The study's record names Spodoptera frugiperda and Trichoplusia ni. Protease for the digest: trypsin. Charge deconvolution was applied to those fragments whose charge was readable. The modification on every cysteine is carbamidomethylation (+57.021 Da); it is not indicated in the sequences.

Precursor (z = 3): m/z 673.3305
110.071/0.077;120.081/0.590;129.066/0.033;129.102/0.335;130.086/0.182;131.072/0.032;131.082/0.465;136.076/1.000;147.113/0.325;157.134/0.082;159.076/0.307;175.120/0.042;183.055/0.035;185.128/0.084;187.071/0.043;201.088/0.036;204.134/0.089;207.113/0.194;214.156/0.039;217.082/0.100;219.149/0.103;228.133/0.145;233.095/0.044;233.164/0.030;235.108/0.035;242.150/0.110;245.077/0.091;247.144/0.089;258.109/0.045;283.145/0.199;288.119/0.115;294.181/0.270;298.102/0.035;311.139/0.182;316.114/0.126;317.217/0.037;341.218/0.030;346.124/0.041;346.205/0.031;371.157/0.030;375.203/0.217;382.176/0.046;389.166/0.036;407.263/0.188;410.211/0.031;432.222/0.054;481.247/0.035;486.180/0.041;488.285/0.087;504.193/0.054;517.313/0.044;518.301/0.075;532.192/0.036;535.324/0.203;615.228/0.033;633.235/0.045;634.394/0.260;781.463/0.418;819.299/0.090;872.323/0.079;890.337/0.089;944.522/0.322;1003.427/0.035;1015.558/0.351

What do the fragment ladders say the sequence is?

The precursor at m/z 673.3305 with charge 3+ has a neutral mass of 2016.970 Da.

Starting from water plus a proton (19.018), the y series reads from the C-terminus:
y1 147.113: +128.095 = K
y2 294.181: +147.068 = F
y3 407.263: +113.082 = L/I
y4 535.324: +128.061 = Q
y5 634.394: +99.070 = V
y6 781.463: +147.069 = F
y7 944.522: +163.059 = Y
y8 1015.558: +71.036 = A
The gap from the last y ion to the whole peptide (MH+) is 1002.42, which corresponds to an open gap

Start at 1.007 (a proton) and follow the b series from the N-terminus:
b2 159.076: +158.069 = maybe A + S, or G + T; order not shown
b3 288.119: +129.043 = E
b4 389.166: +101.047 = T
b5 504.193: +115.027 = D
b6 633.235: +129.042 = E
b 819.299: +186.064 = maybe W, or A + D, or E + G; order not shown
b 890.337: +71.038 = A
b 1003.427: +113.090 = L/I

So far the sequence reads [158.069 Da]ETDE[186.064 Da]ALAYFVQLFK, with masses in place of the unread parts. Leu and Ile weigh the same, so both are written L.

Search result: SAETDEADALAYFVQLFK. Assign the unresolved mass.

158.069: SA, 158.069 by calculation
186.064: AD, 186.064 by calculation
Peptide mass: 2016.968 Da (calculated).

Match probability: 0.99
Labelled peaks:
m/z 147.113: y1
m/z 294.181: y2
m/z 407.263: y3
m/z 204.134: y3++
m/z 535.324: y4
m/z 634.394: y5
m/z 781.463: y6
m/z 944.522: y7
m/z 1015.558: y8
m/z 159.076: b2
m/z 288.119: b3
m/z 389.166: b4
m/z 504.193: b5
m/z 633.235: b6
m/z 819.299: b8
m/z 890.337: b9
m/z 1003.427: b10
m/z 129.102: y1-H2O
m/z 130.086: y1-NH3
m/z 517.313: y4-H2O
m/z 518.301: y4-NH3
m/z 371.157: b4-H2O
m/z 486.180: b5-H2O
m/z 615.228: b6-H2O
m/z 872.323: b9-H2O
m/z 131.082: a2
m/z 157.134: AL-CO internal
m/z 185.128: AL internal
m/z 187.071: AD internal
m/z 201.088: AE internal
m/z 207.113: AY-CO internal
m/z 214.156: QL-CO internal
m/z 217.082: TD internal
m/z 219.149: FV-CO internal
m/z 228.133: VQ internal
m/z 235.108: AY internal
m/z 242.150: QL internal
m/z 245.077: DE internal
m/z 247.144: FV internal
m/z 258.109: ADA internal
m/z 283.145: YF-CO internal
m/z 298.102: DEA-H2O internal
m/z 311.139: YF internal
m/z 316.114: DEA internal
m/z 341.218: VQL internal
m/z 346.124: ETD internal
m/z 375.203: FVQ internal
m/z 382.176: AYF internal
m/z 481.247: AYFV internal
m/z 488.285: FVQL internal
m/z 120.081: imm F
m/z 136.076: imm Y